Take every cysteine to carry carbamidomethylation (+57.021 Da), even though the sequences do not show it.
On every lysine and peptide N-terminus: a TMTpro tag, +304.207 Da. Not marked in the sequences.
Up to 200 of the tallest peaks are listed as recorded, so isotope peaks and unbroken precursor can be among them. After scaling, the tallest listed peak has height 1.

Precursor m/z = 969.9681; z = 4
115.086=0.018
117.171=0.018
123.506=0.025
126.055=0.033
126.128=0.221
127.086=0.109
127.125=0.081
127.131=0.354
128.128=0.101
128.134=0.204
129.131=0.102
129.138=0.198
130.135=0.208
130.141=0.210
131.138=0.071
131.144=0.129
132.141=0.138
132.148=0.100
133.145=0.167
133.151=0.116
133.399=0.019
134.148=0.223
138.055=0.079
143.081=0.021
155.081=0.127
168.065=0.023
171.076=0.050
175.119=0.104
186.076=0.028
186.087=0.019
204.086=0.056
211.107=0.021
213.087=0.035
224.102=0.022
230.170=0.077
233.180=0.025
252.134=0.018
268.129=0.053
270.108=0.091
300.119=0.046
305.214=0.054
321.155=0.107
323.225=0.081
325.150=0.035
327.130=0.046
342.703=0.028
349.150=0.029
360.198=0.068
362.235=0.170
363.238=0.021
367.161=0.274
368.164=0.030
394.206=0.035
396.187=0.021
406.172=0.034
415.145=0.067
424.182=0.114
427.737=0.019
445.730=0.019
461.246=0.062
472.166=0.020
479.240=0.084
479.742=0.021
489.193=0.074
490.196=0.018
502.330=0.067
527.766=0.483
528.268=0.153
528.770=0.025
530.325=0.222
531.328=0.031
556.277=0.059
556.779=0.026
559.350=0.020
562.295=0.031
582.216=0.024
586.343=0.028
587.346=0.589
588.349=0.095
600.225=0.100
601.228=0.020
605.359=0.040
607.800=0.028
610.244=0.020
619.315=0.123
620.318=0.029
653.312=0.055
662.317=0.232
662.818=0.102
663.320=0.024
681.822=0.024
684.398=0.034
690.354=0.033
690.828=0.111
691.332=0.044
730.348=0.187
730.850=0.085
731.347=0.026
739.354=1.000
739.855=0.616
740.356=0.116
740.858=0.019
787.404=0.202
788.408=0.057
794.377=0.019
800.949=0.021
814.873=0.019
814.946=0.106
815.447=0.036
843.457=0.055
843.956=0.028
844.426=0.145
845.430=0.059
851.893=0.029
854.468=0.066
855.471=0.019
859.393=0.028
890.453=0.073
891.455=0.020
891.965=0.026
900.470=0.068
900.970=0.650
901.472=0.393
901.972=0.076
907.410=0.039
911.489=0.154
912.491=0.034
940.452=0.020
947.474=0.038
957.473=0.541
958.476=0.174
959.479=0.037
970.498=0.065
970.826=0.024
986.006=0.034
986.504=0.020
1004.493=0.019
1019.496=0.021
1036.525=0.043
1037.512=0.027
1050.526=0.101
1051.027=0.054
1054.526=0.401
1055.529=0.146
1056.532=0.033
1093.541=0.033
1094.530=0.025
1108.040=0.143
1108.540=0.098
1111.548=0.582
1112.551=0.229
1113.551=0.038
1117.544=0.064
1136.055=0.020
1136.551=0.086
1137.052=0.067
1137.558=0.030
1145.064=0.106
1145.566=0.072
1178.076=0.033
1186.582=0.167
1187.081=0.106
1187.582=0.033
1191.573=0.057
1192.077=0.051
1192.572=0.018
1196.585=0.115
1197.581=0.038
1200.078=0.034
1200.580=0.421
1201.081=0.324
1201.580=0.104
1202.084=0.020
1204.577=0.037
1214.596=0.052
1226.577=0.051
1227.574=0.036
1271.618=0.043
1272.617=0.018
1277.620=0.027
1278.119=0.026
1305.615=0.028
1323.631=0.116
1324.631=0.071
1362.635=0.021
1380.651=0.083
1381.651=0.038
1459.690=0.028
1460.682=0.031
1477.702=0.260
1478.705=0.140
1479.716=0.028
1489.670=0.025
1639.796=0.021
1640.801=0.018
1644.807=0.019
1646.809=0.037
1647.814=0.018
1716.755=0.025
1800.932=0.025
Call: GPAGPP(ox)GGP(ox)GDKGDP(ox)GEDGQPGPDGPP(ox)GPAGTTGQR
Reliability: likely, 75%
Could also be: none
Neutral mass: 3875.843 Da
Ion assignments: tag reporter (126.128), internal GP-CO (127.086), tag reporter (127.125), tag reporter (127.131), tag reporter (128.128), tag reporter (128.134), tag reporter (129.131), tag reporter (129.138), tag reporter (130.135), tag reporter (130.141), tag reporter (131.138), tag reporter (131.144), tag reporter (132.141), tag reporter (132.148), tag reporter (133.145), tag reporter (133.151), tag reporter (134.148), internal P(ox)G-CO (143.081), internal GP (155.081), internal P(ox)G (171.076), y1 (175.119), internal GQ (186.087), internal PP(ox) (211.107), internal PD (213.087), internal PGP (252.134), internal GPP(ox) (268.129), internal GPD (270.108), internal P(ox)GE (300.119), whole tag (305.214), internal GPP(ox)G (325.150), internal GPDG (327.130), y3 (360.198), b1 (362.235), b1 13C (363.238), internal PGPD (367.161), internal PGPD 13C (368.164), y8^2 (394.206), internal P(ox)GPAG (396.187), internal DP(ox)GE (415.145), internal PGPDG (424.182), y4 (461.246), internal P(ox)GEDG (472.166), y10^2 (479.240), y10^2 13C (479.742), a3 (502.330), y11^2 (527.766), y11^2 13C (528.268), y11^2 13C2 (528.770), b3 (530.325), b3 13C (531.328), y12^2 (556.277), y12^2 13C (556.779), a4 (559.350), y5 (562.295), b4 (587.346), b4 13C (588.349), internal P(ox)GEDGQ (600.225), internal P(ox)GEDGQ 13C (601.228), internal GDK (605.359), y6 (619.315), y6 13C (620.318), y14-H2O^2 (653.312), y14^2 (662.317), y14^2 13C (662.818), y14^2 13C2 (663.320), y15-H2O^2 (681.822), b5 (684.398), y7 (690.354), y15^2 (690.828), y15^2 13C (691.332), y16-H2O^2 (730.348), y16-H2O^2 13C (730.850), y16-H2O^2 13C2 (731.347), y16^2 (739.354), y16^2 13C (739.855), y16^2 13C2 (740.356), y16^2 13C3 (740.858), y8 (787.404), y8 13C (788.408), y17-H2O^2 (794.377), b12^2 (814.946), b12^2 13C (815.447), b13^2 (843.457), b13^2 13C (843.956), y9 (844.426), y9 13C (845.430), b7 (854.468), b7 13C (855.471), internal P(ox)GDKGD (890.453), internal P(ox)GDKGD 13C (891.455), b14-H2O^2 (891.965), b14^2 (900.970), b14^2 13C (901.472), b14^2 13C2 (901.972), b8 (911.489), b8 13C (912.491), y10-NH3 (940.452), y10 (957.473), y10 13C (958.476), y10 13C2 (959.479), b16^2 (986.006), b16^2 13C (986.504), y11-H2O (1036.525), b17^2 (1050.526), b17^2 13C (1051.027), y11 (1054.526), y11 13C (1055.529), y11 13C2 (1056.532), y12-H2O (1093.541), y12-NH3 (1094.530), b18^2 (1108.040), b18^2 13C (1108.540), y12 (1111.548), y12 13C (1112.551), y12 13C2 (1113.551), b19^2 (1136.551), b19^2 13C (1137.052), b19^2 13C2 (1137.558), b20-H2O^2 (1191.573), b20-H2O^2 13C (1192.077), b20-H2O^2 13C2 (1192.572), b11 (1196.585), b11 13C (1197.581), b20^2 (1200.580), b20^2 13C (1201.081), b20^2 13C2 (1201.580), b20^2 13C3 (1202.084), y13 (1226.577), y13 13C (1227.574), b22^2 (1277.620), b22^2 13C (1278.119), y14-H2O (1305.615), y14 (1323.631), y14 13C (1324.631), y15-H2O (1362.635), y15 (1380.651), y15 13C (1381.651), y16-H2O (1459.690), b26^2 (1460.682), y16 (1477.702), y16 13C (1478.705), y16 13C2 (1479.716), b14 (1800.932)

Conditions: The sample derives from Homo sapiens. Proteolytic enzyme: trypsin. Instrument and fragmentation method: Orbitrap Exploris 480, HCD.